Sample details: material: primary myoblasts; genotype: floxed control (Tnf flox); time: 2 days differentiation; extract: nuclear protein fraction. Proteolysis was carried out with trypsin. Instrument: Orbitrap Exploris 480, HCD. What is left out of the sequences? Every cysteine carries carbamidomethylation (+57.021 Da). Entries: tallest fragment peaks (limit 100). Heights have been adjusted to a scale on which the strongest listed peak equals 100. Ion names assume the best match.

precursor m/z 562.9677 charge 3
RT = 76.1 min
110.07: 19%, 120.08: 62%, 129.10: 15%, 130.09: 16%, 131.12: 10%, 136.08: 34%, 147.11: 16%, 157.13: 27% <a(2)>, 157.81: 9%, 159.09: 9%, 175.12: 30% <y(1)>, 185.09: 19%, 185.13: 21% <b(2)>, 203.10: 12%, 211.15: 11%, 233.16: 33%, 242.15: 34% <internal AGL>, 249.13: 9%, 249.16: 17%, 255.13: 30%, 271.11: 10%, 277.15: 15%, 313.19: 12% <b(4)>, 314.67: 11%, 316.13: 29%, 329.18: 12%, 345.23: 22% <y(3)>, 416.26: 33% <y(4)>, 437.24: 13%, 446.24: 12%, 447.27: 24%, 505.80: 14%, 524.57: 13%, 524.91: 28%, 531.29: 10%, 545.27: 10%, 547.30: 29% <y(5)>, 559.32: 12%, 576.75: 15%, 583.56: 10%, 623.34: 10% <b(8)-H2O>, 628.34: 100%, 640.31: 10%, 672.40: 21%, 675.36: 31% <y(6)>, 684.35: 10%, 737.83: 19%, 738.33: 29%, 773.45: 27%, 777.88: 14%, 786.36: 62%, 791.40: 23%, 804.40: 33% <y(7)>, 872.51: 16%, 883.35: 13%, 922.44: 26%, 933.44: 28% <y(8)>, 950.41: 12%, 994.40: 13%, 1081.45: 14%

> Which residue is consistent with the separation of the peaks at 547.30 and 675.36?
Gap 128.06: glutamine (Q), residue mass 128.06.

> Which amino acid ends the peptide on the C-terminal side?
Arginine (R)

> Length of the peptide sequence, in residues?
It contains 17 residues.

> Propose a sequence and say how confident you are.
#1 LAAGLAGSLEEQMAGLR [0.99]